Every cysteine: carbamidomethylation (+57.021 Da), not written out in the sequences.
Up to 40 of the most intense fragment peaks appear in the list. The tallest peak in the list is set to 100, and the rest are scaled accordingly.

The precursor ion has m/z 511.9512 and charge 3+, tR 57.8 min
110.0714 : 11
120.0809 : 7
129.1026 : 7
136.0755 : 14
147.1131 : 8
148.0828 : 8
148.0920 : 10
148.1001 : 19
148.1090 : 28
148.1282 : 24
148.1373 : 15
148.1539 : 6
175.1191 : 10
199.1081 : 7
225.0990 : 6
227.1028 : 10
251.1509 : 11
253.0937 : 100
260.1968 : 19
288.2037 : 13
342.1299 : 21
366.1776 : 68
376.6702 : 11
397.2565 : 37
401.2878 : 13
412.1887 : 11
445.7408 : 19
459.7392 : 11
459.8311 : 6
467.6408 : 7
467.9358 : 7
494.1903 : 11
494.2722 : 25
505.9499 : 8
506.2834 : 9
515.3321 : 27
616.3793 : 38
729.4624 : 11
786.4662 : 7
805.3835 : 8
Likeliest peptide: DKRFEELTNLIR [99%]
Modified residues: none; Elemental formula: C67H112N20O21; Cleavages seen: 6 of 11; Measured neutral mass: 1532.832 Da
Explained peaks:
175.1191: y1
288.2037: y2
401.2878: y3
515.3321: y4
616.3793: y5
729.4624: y6
805.3835: b6
459.7392: b7++
227.1028: b2-NH3
505.9499: precursor-H2O+++
120.0809: immonium F
506.2834: precursor-H2O+++ iso1

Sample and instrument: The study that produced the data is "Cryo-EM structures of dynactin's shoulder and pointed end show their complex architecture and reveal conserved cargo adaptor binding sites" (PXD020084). Taxon: Homo sapiens. Structural study of the dynactin complex combining cryo-EM with crosslinking mass spectrometry to build models of the shoulder and pointed end. Purified dynactin was crosslinked with BS3, digested, and crosslinked peptides were enriched by strong cation exchange and size exclusion chromatography fractionation before LC-MS/MS; crosslinks support subunit assignment. The sample: run type: fraction series; material: purified dynactin complex from brain; treatment: BS3 crosslinking; dose: 1.5 mM BS3; time: 2 hours crosslinking at 4 °C; extract: strong cation exchange crosslink enrichment; fraction: SCX fractions 22-23. Digestion: trypsin. Data were collected on Orbitrap Fusion Lumos.